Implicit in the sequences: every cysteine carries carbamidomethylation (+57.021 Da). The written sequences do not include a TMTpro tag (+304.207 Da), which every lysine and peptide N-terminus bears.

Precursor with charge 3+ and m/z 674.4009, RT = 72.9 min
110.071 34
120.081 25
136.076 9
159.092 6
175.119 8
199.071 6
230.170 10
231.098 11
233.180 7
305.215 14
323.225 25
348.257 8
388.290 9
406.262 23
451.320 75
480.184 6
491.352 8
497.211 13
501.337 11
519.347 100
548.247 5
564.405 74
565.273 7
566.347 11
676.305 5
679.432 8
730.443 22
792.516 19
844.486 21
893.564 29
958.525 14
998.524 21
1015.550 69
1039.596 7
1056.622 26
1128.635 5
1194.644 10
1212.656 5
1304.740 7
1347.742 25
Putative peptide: TIPNNNGLTEVLK
Estimated confidence: 0.99
Elemental formula: C77[13C]14H155N19[15N]4O27; Precursor error: -0.3 ppm; Bonds covered: 10 of 12; Protein match: Inactive tyrosine-protein kinase PEAK1 (Peak1, D4A563); Position in protein: 142-154; Protein's organism: Rattus norvegicus; Observed mass: 2020.181 Da
Peak assignments:
110.071 34 ?
120.081 25 ?
136.076 9 ?
159.092 6 ?
175.119 8 ?
199.071 6 ?
230.170 10 ?
231.098 11 internal TE
233.180 7 ?
305.215 14 cleaved tag
323.225 25 ?
348.257 8 ?
388.290 9 ?
406.262 23 b1
451.320 75 y1
480.184 6 ?
491.352 8 a2
497.211 13 internal PNNNG
501.337 11 b2-H2O
519.347 100 b2
548.247 5 ?
564.405 74 y2
565.273 7 ?
566.347 11 ?
676.305 5 ?
679.432 8 ?
730.443 22 b4
792.516 19 y4
844.486 21 b5
893.564 29 y5
958.525 14 b6
998.524 21 b7-NH3
1015.550 69 b7
1039.596 7 ?
1056.622 26 ?
1128.635 5 b8
1194.644 10 ?
1212.656 5 b9-NH3
1304.740 7 ?
1347.742 25 ?

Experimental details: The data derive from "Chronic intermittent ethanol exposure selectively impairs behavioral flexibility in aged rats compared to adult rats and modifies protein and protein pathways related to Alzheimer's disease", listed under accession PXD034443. Organism(s): Rattus norvegicus. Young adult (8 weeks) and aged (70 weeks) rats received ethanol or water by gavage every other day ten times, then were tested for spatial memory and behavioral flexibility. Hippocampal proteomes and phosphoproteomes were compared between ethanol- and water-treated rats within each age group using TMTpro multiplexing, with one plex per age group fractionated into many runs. Protease used: trypsin. The instrument was Q Exactive HF.